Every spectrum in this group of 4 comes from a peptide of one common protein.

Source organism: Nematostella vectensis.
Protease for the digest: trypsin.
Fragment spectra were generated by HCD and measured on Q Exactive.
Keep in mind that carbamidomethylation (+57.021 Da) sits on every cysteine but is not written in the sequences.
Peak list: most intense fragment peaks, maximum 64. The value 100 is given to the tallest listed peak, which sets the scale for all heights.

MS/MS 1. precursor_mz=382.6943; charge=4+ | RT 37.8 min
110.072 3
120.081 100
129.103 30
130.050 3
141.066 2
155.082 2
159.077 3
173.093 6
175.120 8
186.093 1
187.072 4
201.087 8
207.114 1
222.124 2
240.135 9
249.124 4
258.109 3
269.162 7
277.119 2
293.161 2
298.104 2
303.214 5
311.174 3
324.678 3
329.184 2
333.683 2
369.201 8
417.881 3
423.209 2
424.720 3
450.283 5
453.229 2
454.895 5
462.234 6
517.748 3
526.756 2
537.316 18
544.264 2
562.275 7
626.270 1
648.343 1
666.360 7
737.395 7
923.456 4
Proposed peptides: {"FEKAEGEAESFKR": 0.99}
Peak annotations:
imm. F 120.08
EG-CO internal 159.08
AE-CO internal 173.09
y1 175.12
EG internal 187.07
AE internal 201.09
a2 249.12
AEG internal 258.11
y4++ 269.16
b2 277.12
y2 303.21
EKA-H2O internal 311.17
y5-H2O++ 324.68
EKA internal 329.18
y5++ 333.68
y6++ 369.20
y11+++ 417.88
y7-H2O++ 424.72
y3 450.28
y8-H2O++ 453.23
y8++ 462.23
y9-H2O++ 517.75
y9++ 526.76
y4 537.32
y10++ 562.28
y5-H2O 648.34
y5 666.36
y6 737.40
y8 923.46

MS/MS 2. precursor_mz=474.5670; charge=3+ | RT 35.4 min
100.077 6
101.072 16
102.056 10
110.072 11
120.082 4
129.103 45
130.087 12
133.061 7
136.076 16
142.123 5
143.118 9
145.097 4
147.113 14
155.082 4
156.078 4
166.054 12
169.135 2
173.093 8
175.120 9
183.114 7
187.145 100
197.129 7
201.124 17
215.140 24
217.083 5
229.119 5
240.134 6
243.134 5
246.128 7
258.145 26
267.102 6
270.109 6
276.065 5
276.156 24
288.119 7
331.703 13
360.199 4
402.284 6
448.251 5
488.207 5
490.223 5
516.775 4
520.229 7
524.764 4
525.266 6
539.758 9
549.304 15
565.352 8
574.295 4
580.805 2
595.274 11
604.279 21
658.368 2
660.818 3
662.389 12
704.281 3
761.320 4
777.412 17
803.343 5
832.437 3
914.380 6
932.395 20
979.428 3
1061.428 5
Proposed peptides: {"TLEVTDRESDEK": 0.99}
Peak annotations:
imm. E 102.06
y1-H2O 129.10
y1-NH3 130.09
y1 147.11
a2 187.15
b2-H2O 197.13
b2 215.14
y2-H2O 258.15
y2 276.16
y8++ 490.22
y9++ 539.76
y10-H2O++ 595.27
y10++ 604.28
y11++ 660.82
y8 979.43

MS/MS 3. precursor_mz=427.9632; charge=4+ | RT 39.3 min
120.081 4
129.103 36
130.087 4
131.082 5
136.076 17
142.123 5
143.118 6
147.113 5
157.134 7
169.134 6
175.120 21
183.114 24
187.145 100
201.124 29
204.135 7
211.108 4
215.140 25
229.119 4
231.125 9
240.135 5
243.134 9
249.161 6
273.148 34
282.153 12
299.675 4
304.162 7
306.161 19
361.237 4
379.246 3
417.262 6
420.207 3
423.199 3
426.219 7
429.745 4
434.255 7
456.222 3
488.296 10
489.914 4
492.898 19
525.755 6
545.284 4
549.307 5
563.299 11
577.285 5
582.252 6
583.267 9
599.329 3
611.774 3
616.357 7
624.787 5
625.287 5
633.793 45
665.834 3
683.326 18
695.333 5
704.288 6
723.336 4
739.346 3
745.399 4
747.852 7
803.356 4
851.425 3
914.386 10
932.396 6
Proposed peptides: {"TLEVTDRESDEKMR": 0.99}
Peak annotations:
y1 175.12
VT-H2O internal 183.11
a2 187.15
VT internal 201.12
EV-H2O internal 211.11
b2 215.14
EV internal 229.12
LE internal 243.13
y4-H2O++ 273.15
y4++ 282.15
y2 306.16
y3 434.26
y8++ 525.76
y4-H2O 545.28
y4 563.30
y9++ 583.27
y10-H2O++ 624.79
y10-H2O++ 13C 625.29
y10++ 633.79
y11++ 683.33
y12++ 747.85

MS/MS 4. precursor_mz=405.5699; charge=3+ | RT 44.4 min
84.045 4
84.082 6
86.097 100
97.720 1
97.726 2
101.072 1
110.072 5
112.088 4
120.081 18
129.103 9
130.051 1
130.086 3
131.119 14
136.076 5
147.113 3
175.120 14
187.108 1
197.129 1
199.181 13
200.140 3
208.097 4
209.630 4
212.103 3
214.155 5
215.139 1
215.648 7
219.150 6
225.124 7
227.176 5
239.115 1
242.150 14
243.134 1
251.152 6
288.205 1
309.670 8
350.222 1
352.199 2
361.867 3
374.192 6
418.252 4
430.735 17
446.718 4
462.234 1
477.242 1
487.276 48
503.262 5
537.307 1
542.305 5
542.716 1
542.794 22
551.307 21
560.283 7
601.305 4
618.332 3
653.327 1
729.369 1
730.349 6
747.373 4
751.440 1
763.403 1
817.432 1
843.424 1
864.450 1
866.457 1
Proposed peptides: {"IQLIEAESRR": 0.99}
Peak annotations:
imm. E-H2O 84.05
imm. L/I 86.10
imm. Q 101.07
imm. R-NH3 112.09
y1 175.12
LI-CO internal 199.18
y3++ 209.63
a2 214.16
IE-CO internal 215.14
b2-NH3 225.12
LI internal 227.18
b2 242.15
IE internal 243.13
y5++ 309.67
y6++ 374.19
y3 418.25
y7++ 430.74
y8++ 487.28
y9-H2O++ 542.31
y9-NH3++ 542.79
y9++ 551.31
y5-NH3 601.31
y5 618.33
y6-H2O 729.37
y6-NH3 730.35
y6 747.37
b8-H2O 866.46

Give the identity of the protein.
Tropomyosin (NEMVEDRAFT_v1g210012, A7SC63).

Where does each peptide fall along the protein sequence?
FEKAEGEAESFKR (42-54), IQLIEAESRR (56-65), TLEVTDRESDEK (93-104), TLEVTDRESDEKMR (93-106).

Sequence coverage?
Sequence coverage: 37/281 residues, 13%.